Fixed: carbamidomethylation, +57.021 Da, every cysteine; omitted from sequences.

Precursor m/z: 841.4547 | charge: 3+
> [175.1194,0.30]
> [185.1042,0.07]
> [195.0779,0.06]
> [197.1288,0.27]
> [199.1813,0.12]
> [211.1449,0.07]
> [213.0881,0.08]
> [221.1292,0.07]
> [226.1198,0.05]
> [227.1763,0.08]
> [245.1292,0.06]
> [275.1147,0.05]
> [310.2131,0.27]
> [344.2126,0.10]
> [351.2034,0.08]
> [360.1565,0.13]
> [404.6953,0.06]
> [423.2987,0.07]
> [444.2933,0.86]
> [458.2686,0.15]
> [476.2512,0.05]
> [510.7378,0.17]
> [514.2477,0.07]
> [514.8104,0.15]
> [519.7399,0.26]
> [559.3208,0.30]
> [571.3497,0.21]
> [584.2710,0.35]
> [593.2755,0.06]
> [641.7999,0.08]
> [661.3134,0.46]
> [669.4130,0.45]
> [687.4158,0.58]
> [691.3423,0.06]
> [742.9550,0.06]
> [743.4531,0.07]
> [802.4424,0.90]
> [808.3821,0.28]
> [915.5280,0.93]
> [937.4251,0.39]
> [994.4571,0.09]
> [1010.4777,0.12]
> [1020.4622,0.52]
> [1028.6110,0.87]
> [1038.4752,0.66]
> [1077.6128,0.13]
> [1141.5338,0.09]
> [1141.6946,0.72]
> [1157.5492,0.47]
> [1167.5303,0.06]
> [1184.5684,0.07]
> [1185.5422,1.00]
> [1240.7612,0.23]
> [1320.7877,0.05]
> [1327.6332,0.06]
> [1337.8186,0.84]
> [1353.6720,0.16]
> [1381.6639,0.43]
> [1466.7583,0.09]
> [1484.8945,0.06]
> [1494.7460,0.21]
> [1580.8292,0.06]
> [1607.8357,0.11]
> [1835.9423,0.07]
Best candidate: (+27.99)-RMPTFFETFPVLLLDKDGIVR
Confidence: 70%
Also possible: RMPT(+27.99)FFETFPVLLLDKDGIVR, 5%
Precursor neutral mass: 2521.342 Da
Peak assignments for the leading candidate: 175.1194 y1; 185.1042 b1; 197.1288 internal-PV; 199.1813 internal-LL-CO; 227.1763 internal-LL; 245.1292 internal-FP; 310.2131 internal-PVL; 344.2126 y6++; 404.6953 b6++; 423.2987 internal-PVLL; 444.2933 y4; 458.2686 y8++; 510.7378 b8-H2O++; 514.2477 b4; 514.8104 y9++; 519.7399 b8++; 559.3208 y5; 571.3497 y10++; 584.2710 b9-H2O++; 593.2755 b9++; 641.7999 b10++; 661.3134 b5; 669.4130 y12++; 687.4158 y6; 691.3423 b11++; 802.4424 y7; 808.3821 b6; 915.5280 y8; 937.4251 b7; 1010.4777 a8; 1020.4622 b8-H2O; 1028.6110 y9; 1038.4752 b8; 1141.6946 y10; 1157.5492 a9; 1167.5303 b9-H2O; 1185.5422 b9; 1240.7612 y11; 1320.7877 y12-NH3; 1337.8186 y12; 1353.6720 a11; 1381.6639 b11; 1466.7583 a12; 1484.8945 y13; 1494.7460 b12; 1607.8357 b13; 1835.9423 b15

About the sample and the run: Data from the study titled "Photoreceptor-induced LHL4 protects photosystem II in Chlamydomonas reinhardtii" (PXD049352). The sample material stems from Chlamydomonas reinhardtii. Protein cleavage by trypsin. Instrument: Orbitrap Exploris 480.